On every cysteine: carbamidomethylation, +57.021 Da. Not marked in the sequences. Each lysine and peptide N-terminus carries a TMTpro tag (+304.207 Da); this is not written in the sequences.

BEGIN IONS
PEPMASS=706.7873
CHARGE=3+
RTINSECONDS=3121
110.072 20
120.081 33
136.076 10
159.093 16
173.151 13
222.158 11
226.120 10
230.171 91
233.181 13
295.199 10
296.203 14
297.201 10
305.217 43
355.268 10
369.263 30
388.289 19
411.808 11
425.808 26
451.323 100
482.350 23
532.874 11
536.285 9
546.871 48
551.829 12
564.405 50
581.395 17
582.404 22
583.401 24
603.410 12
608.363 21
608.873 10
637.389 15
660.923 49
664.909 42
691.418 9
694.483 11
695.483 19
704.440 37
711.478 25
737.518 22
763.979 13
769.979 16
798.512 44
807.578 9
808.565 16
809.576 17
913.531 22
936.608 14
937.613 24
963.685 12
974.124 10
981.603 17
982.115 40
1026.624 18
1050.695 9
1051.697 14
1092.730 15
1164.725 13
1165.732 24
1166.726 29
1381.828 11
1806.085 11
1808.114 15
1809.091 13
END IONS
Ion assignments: 451.323 -> y(1) +K; 564.405 -> y(2) +L; 711.478 -> y(3) +F; 798.512 -> y(4) +S; 913.531 -> y(5) +D; 1026.624 -> y(6) +L; 1381.828 -> y(9) +LLE; 691.418 -> y(9)++; 737.518 -> b(1) +K; 369.263 -> b(1)++; 425.808 -> b(2)++ +L; 963.685 -> b(3) +L; 482.350 -> b(3)++; 1092.730 -> b(4) +E; 546.871 -> b(4)++; 603.410 -> b(5)++ +L; 660.923 -> b(6)++ +D; 704.440 -> b(7)++ +S; 120.081 -> imm(F); 305.217 -> whole tag
Match: KLLELDSFLK
Match confidence: 99%
Mods: only the fixed ones
Formula: C81[13C]21H171N15[15N]6O25
Monoisotopic mass: 2117.3282 Da
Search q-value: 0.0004
Taxon: Mus musculus
Precursor neutral mass: 2117.340 Da
Order taken from the database: none

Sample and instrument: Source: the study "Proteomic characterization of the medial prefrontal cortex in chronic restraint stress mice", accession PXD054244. The sample comes from Mus musculus. Recorded for this sample: material: medial prefrontal cortex. Digestion protease: trypsin. Data were collected on Orbitrap Fusion Lumos.